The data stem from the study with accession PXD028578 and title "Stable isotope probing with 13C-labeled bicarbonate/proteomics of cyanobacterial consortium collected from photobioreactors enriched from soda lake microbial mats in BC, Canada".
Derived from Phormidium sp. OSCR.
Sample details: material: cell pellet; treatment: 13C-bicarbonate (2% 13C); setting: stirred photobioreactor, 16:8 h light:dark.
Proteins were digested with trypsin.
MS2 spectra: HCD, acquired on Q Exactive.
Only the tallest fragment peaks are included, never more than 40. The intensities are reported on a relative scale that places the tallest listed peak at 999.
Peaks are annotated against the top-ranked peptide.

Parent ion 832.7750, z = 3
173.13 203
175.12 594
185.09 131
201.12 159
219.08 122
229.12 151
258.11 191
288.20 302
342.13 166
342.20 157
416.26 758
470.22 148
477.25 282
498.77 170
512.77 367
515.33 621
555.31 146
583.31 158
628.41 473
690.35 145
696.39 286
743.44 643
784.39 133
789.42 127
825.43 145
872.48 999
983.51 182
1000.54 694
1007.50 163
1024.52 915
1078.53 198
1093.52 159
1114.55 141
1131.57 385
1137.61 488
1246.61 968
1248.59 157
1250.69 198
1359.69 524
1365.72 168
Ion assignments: 175.12 [y1+ +R] | 288.20 [y2+ +L] | 416.26 [y3+ +Q] | 515.33 [y4+ +V] | 628.41 [y5+ +L] | 743.44 [y6+ +D] | 872.48 [y7+ +E] | 1000.54 [y8+ +Q] | 1131.57 [y9+ +M] | 1246.61 [y10+ +D] | 1359.69 [y11+ +I] | 342.13 [b3+ +DPE] | 470.22 [b4+ +K] | 583.31 [b5+ +I] | 696.39 [b6+ +L] | 825.43 [b7+ +E] | 477.25 [b8++ +Q] | 1024.52 [b9+ +A] | 512.77 [b9++] | 1137.61 [b10+ +I] | 1250.69 [b11+ +I] | 1365.72 [b12+ +D] | 983.51 [y8-NH3+] | 1114.55 [y9-NH3+] | 1007.50 [b9-NH3+] | 185.09 [a2+] | 555.31 [a5+] | 201.12 [internal ID-CO] | 229.12 [internal ID] | 258.11 [internal EQ] | 342.20 [internal IID]
Top candidate: DPEKILEQAIIDMQEDLVQLR 0.99
Theoretical neutral mass: 2495.2941 Da | Precursor mass error: +3.6 ppm | Intensity explained: 89% | Bonds covered: 18 of 20 | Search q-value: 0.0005 | Specificity: one end was not made by the enzyme | Order taken from the database: D1-E3